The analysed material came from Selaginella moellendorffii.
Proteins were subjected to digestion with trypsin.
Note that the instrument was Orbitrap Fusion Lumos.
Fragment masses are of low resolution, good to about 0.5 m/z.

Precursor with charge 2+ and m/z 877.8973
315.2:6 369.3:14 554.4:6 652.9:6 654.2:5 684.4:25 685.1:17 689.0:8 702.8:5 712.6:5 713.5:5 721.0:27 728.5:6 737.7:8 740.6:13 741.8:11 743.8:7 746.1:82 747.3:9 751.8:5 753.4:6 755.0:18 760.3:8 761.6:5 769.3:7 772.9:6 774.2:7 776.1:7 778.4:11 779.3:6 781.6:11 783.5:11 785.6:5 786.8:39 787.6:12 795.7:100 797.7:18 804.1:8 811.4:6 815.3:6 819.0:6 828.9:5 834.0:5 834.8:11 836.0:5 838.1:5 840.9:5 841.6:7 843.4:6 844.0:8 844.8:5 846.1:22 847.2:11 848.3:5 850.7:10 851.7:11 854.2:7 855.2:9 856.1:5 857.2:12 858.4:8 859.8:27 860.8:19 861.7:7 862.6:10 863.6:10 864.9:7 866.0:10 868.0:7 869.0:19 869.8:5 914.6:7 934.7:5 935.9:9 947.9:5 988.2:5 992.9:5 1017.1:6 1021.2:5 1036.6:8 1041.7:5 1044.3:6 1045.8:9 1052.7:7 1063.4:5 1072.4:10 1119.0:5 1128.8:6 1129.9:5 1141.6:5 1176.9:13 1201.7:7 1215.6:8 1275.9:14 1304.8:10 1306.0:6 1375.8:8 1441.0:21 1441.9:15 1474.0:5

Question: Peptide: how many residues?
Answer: Length: 16 residues.

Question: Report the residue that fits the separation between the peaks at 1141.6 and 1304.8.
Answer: The residue mass of tyrosine (Y) is 163.1, which matches the gap of 163.2.

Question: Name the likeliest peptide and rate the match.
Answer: NAEPAATKDENYADVF - 99%

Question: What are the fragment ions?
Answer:
| m/z | ion |
|---|---|
| 315.2 | b3 |
| 554.4 | b6 |
| 721.0 | y13++ |
| 728.5 | y6 |
| 746.1 | b14++ |
| 783.5 | b8 |
| 785.6 | y14++ |
| 795.7 | b15++ |
| 869.0 | parent-H2O++ |
| 1141.6 | b11 |
| 1201.7 | y10 |
| 1304.8 | b12 |
| 1306.0 | b12 isotope |
| 1375.8 | b13 |
| 1441.0 | y13 |
| 1441.9 | y13 isotope |

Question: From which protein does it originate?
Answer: non-specific serine/threonine protein kinase (PHOT2-1, D8RKK4), residues 915 to 930 (not unique: other genes encoding it, 1).

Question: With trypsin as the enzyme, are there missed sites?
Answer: 1 (after K8).